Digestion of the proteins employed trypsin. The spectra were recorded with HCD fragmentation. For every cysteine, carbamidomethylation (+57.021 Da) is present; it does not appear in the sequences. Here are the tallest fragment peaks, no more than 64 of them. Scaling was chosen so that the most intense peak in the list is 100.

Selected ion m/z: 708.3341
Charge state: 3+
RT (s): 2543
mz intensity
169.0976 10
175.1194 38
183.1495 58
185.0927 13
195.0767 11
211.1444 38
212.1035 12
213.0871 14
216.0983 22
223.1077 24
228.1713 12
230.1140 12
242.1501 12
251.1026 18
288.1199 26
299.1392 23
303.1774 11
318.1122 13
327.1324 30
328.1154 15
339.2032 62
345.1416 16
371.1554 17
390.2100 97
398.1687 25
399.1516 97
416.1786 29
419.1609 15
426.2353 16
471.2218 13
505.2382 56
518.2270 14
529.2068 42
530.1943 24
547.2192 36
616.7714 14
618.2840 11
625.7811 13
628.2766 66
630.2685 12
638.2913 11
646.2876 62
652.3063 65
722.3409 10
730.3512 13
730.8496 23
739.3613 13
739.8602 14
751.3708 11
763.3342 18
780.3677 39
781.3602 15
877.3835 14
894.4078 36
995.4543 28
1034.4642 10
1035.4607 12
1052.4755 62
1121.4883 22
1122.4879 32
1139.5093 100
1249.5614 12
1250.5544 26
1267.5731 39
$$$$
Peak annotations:
- 175.1194: y1 +R
- 303.1774: y2 +Q
- 390.2100: y3 +S
- 505.2382: y4 +D
- 652.3063: y5 +F
- 780.3677: y6 +Q
- 894.4078: y7 +N
- 995.4543: y8 +T
- 1052.4755: y9 +G
- 1139.5093: y10 +S
- 1267.5731: y11 +Q
- 739.3613: y13²⁺ +PL
- 230.1140: b2 +QT
- 345.1416: b3 +D
- 416.1786: b4 +A
- 547.2192: b5 +M
- 646.2876: b6 +V
- 763.3342: y6-NH3
- 877.3835: y7-NH3
- 1034.4642: y9-H2O
- 1035.4607: y9-NH3
- 518.2270: y9-NH3²⁺
- 1122.4879: y10-NH3
- 1249.5614: y11-H2O
- 625.7811: y11-NH3²⁺
- 730.3512: y13-H2O²⁺
- 730.8496: y13-NH3²⁺
- 212.1035: b2-H2O
- 213.0871: b2-NH3
- 327.1324: b3-H2O
- 328.1154: b3-NH3
- 398.1687: b4-H2O
- 399.1516: b4-NH3
- 529.2068: b5-H2O
- 530.1943: b5-NH3
- 628.2766: b6-H2O
- 183.1495: internal PL-CO
- 211.1444: internal PL
- 216.0983: internal QS
- 242.1501: internal LQ
- 288.1199: internal TDA
- 318.1122: internal DAM
- 339.2032: internal PLQ
- 419.1609: internal TDAM
- 426.2353: internal PLQS
- 739.8602: y13²⁺ iso1
Leading candidate: QTDAMVPLQSGTNQFDSQR
Assignment confidence: firm, 99%
Close rivals: none in contention
Modifications: none
Chemical formula: C87H139N27O33S
Explained intensity: 85%
Backbone bonds with an ion: 16 of 18
Measured neutral mass: 2121.980 Da